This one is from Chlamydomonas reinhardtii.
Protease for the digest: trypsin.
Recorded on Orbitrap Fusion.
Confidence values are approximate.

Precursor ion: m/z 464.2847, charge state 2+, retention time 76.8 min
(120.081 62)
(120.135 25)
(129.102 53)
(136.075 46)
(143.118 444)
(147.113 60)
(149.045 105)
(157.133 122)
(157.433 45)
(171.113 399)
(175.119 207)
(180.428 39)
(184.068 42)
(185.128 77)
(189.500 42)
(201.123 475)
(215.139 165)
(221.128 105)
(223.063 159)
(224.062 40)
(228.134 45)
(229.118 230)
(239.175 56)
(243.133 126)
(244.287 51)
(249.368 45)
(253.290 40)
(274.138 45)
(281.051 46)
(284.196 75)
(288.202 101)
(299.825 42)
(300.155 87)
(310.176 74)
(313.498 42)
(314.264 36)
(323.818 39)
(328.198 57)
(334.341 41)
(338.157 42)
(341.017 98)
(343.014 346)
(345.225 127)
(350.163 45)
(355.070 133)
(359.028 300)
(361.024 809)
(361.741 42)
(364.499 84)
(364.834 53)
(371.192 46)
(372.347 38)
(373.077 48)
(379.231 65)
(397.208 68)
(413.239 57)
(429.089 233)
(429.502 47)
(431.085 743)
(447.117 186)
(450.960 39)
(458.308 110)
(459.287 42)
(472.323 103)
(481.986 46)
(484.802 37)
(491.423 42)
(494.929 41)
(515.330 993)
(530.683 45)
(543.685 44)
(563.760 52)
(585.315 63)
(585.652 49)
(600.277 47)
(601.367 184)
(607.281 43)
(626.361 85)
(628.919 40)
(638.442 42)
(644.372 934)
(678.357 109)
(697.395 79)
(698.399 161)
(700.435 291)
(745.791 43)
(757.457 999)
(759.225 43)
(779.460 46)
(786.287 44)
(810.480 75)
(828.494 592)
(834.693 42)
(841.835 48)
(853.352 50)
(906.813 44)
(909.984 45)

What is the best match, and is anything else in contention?
1. VALEGLGIR (99%)

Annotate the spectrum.
y7 757.457; y5 515.330; y6 644.372; y8 828.494; a2 143.118; b2 171.113; y1 175.119; y3 345.225; y4 458.308; y2 288.202; internal-LEG 300.155; y6-H2O 626.361; b3 284.196; y8-H2O 810.480; y7^2 379.231; b4 413.239; y3-NH3 328.198; internal-ALEG 371.192; internal-GLG 228.134

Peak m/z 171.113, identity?
It is b2 at m/z 171.113: the first 2 residues (VA), charge 1+.

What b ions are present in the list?
b2, b3 and b4.

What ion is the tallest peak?
That's y7 at m/z 757.457, in other words the last 7 residues (LEGLGIR), charge 1+.